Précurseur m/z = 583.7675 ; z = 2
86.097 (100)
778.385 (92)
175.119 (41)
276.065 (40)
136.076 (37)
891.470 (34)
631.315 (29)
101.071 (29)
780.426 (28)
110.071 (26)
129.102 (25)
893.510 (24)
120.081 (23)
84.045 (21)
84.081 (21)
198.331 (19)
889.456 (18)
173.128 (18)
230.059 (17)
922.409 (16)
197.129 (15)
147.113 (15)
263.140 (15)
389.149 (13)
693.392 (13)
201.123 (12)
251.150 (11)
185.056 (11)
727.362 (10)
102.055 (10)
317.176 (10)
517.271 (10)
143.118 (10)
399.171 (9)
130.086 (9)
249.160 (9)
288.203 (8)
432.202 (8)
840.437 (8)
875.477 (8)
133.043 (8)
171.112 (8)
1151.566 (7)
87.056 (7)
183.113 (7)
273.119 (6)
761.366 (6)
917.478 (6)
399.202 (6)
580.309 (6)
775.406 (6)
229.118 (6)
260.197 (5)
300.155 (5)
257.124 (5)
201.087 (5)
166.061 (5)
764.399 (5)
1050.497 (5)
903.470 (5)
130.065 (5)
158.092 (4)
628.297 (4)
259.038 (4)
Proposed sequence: C[+57.0215]DIFNNLDR, 0.99
Mods: carbamidomethylation on C1
Elemental formula: C48H75N15O17S
Precursor error: +1.6 ppm
Explained intensity: 42%
Bonds covered: 5 of 8
Annotation: 86.097 [imm L/I] | 778.385 [y6] | 175.119 [y1] | 276.065 [b2] | 891.470 [y7] | 631.315 [y5] | 120.081 [imm F] | 389.149 [b3] | 201.123 [int. DI-CO] | 517.271 [y4] | 133.043 [a1] | 87.056 [imm N] | 273.119 [y2-NH3] | 229.118 [int. DI] | 158.092 [y1-NH3]

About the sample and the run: The sample analysed here came from Schistosoma mansoni. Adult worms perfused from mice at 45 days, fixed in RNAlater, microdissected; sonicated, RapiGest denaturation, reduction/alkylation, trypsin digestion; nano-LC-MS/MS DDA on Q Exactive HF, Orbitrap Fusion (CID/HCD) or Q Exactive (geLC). Sample details: material: esophageal fragment; time: adult, 45 days after mouse infection. The proteins had been digested by trypsin.